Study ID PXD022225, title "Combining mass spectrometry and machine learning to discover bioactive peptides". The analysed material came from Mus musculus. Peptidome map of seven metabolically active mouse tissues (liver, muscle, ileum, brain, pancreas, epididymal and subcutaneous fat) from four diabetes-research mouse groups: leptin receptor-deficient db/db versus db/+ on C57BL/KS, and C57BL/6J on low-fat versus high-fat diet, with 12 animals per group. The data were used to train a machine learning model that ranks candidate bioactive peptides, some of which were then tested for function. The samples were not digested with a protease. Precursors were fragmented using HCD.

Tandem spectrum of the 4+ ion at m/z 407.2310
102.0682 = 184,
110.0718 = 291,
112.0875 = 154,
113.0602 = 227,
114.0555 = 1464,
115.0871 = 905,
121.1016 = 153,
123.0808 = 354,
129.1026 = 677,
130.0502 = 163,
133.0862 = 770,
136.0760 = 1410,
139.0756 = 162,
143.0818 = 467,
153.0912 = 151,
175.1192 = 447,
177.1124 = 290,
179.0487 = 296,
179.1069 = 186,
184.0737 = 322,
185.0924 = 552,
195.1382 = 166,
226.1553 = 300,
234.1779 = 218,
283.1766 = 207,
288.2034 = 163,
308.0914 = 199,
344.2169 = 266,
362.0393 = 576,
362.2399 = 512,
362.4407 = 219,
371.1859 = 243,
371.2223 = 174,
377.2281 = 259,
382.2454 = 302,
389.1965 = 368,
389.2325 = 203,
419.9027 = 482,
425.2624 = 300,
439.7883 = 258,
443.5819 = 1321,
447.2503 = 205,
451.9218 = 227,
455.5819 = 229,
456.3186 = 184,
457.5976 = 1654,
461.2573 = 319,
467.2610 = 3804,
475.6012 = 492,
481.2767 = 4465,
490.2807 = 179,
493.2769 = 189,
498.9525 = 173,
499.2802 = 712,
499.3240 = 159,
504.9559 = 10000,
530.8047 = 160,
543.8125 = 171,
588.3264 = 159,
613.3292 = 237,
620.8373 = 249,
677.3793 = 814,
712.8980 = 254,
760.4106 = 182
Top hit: [Acetyl]-AAAGARGLRATYHRL
P(correct): 99%
Other contenders: nothing close
PTMs: acetylation on the N-terminus | Precursor mass error: +2.4 ppm | Share of listed intensity explained: 56% | Cleavages seen: 8 of 14 | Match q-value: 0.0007 | Protein: Mitochondrial pyruvate carrier 2 (Mpc2, Q9D023) | Position in protein: 2-16 | Stretches of unproven order: G4-R6, G7-R9, A10-T11, R14-L15
Matched peaks:
ion	m/z
y2	288.2034
y3	425.2624
y4	588.3264
y6	760.4106
y9 2+	543.8125
y12 3+	457.5976
y13 3+	481.2767
y14 3+	504.9559
b1	114.0555
b2	185.0924
y12-NH3 2+	677.3793
y13-NH3 2+	712.8980
int(AA-CO)	115.0871
int(AA)	143.0818
imm H	110.0718
imm R-NH3	112.0875
imm Y	136.0760